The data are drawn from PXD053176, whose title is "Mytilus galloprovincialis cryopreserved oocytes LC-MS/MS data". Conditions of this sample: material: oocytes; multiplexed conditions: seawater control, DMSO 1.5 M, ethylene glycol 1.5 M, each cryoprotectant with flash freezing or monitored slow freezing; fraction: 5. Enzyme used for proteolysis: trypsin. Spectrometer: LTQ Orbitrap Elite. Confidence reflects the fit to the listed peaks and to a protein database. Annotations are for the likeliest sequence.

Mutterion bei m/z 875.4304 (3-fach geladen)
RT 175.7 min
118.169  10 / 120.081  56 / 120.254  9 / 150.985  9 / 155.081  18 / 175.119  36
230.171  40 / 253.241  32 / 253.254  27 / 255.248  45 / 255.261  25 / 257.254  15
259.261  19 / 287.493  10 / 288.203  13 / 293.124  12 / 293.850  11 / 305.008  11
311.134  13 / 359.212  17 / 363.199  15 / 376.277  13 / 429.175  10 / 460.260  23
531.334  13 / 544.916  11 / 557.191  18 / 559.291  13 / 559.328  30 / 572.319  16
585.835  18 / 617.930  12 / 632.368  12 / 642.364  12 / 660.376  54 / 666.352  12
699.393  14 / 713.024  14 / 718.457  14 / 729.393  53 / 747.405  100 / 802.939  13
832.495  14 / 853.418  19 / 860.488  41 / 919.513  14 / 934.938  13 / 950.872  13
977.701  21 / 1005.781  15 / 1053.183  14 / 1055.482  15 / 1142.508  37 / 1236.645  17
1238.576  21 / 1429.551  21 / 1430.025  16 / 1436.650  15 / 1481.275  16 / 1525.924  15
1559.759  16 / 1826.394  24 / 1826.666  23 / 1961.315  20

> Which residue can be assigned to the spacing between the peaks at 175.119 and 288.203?
Difference 113.084, in line with leucine or isoleucine (L/I) (residue mass 113.084).

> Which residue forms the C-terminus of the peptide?
Residue: arginine (R).

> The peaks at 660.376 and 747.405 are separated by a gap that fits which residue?
Taking the difference yields 87.029, in agreement with serine (S), residue mass 87.032.

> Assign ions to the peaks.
{"175.119": "y1", "288.203": "y2", "853.418": "y7", "1055.482": "y9", "1142.508": "y10", "1436.650": "y12", "359.212": "b1", "460.260": "b2", "559.328": "b3", "660.376": "b4", "747.405": "b5", "860.488": "b6", "642.364": "b4-H2O", "729.393": "b5-H2O", "531.334": "a3", "832.495": "a6", "120.081": "immonium F", "230.171": "intact tag"}

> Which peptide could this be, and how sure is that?
  [TMT6plex]-ETVTSIPGSSFFSSDESFAMIR: 99%

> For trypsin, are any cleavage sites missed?
No.